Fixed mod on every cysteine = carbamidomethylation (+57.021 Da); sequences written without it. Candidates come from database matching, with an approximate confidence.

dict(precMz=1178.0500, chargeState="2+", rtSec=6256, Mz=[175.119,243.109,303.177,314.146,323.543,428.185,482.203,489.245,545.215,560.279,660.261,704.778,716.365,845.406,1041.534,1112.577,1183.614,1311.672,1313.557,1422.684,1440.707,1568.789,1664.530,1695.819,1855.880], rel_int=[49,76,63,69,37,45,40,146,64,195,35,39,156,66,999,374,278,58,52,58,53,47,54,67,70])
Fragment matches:
y1: 175.119
b2: 243.109
y2: 303.177
b3: 314.146
b4: 428.185
b5-NH3: 482.203
y4: 489.245
int(CQQQ): 545.215
y5: 560.279
y7: 716.365
y8: 845.406
y10: 1041.534
y11: 1112.577
y12: 1183.614
y13: 1311.672
b12: 1313.557
y14-NH3: 1422.684
y16: 1695.819
y17: 1855.880
Assignment: NQANACQQQQAAPVEGVAGEQR picked at isotope +1
Confidence: high
PTMs: only the fixed ones | Elemental formula: C93H152N34O36S | Source protein: Spectrin alpha chain, erythrocytic 1 (SPTA1, P02549) | Residues: 960-981 | Organism: Homo sapiens | Precursor neutral mass: 2354.085 Da (M+1 peak) | Order not fixed by the main ion series: N1-Q2, P13-V14, G16-V17, G19-E20

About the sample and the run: The sample analysed here came from Homo sapiens. Recorded for this sample: material: cord blood-derived erythroid cells; fraction: SCX fraction 1; method: Q Exactive, label-free. The proteins had been digested by trypsin. Spectra were acquired by HCD fragmentation.